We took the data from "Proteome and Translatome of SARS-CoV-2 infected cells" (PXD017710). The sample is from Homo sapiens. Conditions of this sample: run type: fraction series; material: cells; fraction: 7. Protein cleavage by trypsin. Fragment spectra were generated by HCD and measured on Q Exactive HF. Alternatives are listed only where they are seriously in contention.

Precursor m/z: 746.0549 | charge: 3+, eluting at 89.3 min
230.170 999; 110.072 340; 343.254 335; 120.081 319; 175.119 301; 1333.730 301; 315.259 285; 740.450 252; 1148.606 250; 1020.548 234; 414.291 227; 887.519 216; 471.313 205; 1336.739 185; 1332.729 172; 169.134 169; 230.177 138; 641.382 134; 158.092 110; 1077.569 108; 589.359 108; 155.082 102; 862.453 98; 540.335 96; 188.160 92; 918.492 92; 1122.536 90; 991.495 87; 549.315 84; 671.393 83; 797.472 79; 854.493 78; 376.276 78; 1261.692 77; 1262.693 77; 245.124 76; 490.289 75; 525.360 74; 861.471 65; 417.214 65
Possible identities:
1) (tmt)-M(ox)LVSGQGPVMENAQGLGFR (confidence 99%)
Calculated mass: 2235.1343 Da; Explained intensity: 38%; Backbone bonds with an ion: 9 of 18; Species: Homo sapiens; Measured neutral mass: 2235.143 Da
Peaks accounted for:
  120.081 imm F
  158.092 y1-NH3
  175.119 y1
  230.170 cleaved tag
  490.289 b2
  525.360 b3-CH4SO
  549.315 y5
  589.359 b3
  797.472 b6-CH4SO
  854.493 b7-CH4SO
  861.471 b6
  862.453 y8
  918.492 b7
  991.495 y9
  1122.536 y10